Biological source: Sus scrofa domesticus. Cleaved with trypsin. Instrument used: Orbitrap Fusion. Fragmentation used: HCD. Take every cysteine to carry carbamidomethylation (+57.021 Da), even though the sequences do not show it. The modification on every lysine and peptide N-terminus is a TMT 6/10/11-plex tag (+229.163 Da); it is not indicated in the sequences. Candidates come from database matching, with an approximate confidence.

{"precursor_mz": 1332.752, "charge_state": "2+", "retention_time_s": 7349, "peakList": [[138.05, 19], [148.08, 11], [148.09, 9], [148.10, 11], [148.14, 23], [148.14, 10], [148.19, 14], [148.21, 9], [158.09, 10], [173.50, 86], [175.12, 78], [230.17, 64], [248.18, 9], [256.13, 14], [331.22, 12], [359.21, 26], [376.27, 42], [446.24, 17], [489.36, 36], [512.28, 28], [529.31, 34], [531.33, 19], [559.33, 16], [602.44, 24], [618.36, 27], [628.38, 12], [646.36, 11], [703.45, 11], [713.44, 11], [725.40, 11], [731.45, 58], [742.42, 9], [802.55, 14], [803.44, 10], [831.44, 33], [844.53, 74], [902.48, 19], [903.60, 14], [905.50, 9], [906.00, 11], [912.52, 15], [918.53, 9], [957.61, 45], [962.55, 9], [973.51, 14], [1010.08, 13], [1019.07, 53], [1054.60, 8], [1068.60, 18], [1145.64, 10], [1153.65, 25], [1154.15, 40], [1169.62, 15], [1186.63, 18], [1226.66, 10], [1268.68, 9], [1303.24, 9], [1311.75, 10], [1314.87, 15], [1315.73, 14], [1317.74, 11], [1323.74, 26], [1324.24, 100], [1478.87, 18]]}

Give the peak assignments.
175.12  y1
529.31  y5
628.38  y6
742.42  y7
912.52  y9
1478.87  y15
1010.08  y21++
1153.65  y24++
359.21  b1
446.24  b2
559.33  b3
646.36  b4
831.44  b6
902.48  b7
973.51  b8
1186.63  b10
905.50  b17++
1019.07  b19++
1068.60  b20++
158.09  y1-NH3
512.28  y5-NH3
725.40  y7-NH3
1169.62  b10-NH3
331.22  a1
531.33  a3
618.36  a4
1323.74  parent-H2O++
1324.24  parent-NH3++
256.13  PAS internal
230.17  cleaved tag
906.00  b17++ 13C
1154.15  y24++ 13C

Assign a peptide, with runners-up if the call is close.
ESLSGQAAGRPLVASVGLNVPASVR (very strong)

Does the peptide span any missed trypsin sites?
It has none.

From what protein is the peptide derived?
Ubiquinol-cytochrome c reductase, Rieske iron-sulfur polypeptide 1 (UQCRFS1, F1RNZ1), residues 78 to 102 (not unique: other genes encoding it, 7).

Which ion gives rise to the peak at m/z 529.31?
The m/z 529.31 peak is y5, meaning the last 5 residues (PASVR), charge 1+.